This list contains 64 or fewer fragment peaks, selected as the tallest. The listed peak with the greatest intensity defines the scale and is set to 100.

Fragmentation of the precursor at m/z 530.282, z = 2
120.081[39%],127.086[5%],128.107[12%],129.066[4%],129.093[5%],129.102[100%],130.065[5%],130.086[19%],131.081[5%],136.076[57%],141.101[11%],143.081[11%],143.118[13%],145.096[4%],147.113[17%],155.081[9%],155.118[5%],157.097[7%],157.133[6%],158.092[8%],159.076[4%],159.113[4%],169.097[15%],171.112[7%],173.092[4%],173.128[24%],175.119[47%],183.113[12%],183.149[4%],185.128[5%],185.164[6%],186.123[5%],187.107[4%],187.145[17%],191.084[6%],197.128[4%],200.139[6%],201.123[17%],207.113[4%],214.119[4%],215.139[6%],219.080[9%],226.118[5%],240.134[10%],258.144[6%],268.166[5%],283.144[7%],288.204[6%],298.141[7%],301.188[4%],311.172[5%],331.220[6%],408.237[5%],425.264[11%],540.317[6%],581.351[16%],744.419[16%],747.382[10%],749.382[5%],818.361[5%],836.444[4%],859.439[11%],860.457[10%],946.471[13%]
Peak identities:
175.12: y1 +R
288.20: y2 +L
425.26: y3 +H
581.35: y5 +GV
744.42: y6 +Y
859.44: y7 +D
946.47: y8 +S
201.12: b2 +LS
158.09: y1-NH3
408.24: y3-NH3
183.11: b2-H2O
298.14: b3-H2O
173.13: a2
136.08: immonium Y
First choice: LSDYGVHLR
Chance of being right: 99%
Modified residues: none
Monoisotopic mass: 1058.5509 Da
Explained intensity: 34%
Bonds covered: 7 of 8
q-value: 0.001
Precursor neutral mass: 1058.549 Da

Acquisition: The sample: organism: polyphosphate accumulating organism enrichment (Ca. Accumulibacter, Dechloromonas); material: extracellular polymeric substances of enrichment biomass; treatment: 13C-acetate labelling; medium: mineral medium with acetate and yeast extract; setting: anaerobic-aerobic sequencing batch reactor, end of aerobic phase; extract: alkaline EPS extraction (0.1 M NaOH, 80 °C). The protease used was trypsin. The instrument in this experiment was Q Exactive; ions were fragmented by HCD.